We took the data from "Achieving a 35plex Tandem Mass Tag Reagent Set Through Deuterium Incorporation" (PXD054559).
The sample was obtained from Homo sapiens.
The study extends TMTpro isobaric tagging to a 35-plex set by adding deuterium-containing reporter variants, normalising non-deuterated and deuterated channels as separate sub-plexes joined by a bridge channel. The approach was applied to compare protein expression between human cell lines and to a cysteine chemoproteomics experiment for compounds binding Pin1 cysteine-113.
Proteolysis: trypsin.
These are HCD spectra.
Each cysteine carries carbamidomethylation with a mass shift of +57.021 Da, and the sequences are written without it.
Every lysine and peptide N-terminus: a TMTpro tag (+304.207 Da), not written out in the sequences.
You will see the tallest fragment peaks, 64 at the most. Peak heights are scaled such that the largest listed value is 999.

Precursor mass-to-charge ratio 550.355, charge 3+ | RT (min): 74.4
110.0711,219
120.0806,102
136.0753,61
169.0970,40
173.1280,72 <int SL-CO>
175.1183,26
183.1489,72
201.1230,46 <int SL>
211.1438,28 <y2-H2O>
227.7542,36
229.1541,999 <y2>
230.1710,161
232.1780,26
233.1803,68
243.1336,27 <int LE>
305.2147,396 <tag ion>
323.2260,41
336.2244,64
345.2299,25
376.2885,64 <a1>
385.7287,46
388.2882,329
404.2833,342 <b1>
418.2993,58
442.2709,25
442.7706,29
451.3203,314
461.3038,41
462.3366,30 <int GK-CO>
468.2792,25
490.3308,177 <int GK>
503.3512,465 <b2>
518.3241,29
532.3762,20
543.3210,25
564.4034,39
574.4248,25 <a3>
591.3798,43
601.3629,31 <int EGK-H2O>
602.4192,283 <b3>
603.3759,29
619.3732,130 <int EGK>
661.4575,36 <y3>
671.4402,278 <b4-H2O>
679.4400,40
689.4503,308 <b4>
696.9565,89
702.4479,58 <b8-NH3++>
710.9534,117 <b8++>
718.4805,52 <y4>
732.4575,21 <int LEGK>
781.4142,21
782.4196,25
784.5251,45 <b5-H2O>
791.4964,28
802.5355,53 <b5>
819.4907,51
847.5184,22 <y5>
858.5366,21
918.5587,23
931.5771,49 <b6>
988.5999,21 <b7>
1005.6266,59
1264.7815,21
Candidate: VVVSLEGKPL [very high, 99%]
Share of listed intensity explained: 64%
Backbone bonds with an ion: 8 of 9
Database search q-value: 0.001
Protein match: Cofilin-2 (CFL2, Q9Y281)
Location: 157-166
Protein's organism: Homo sapiens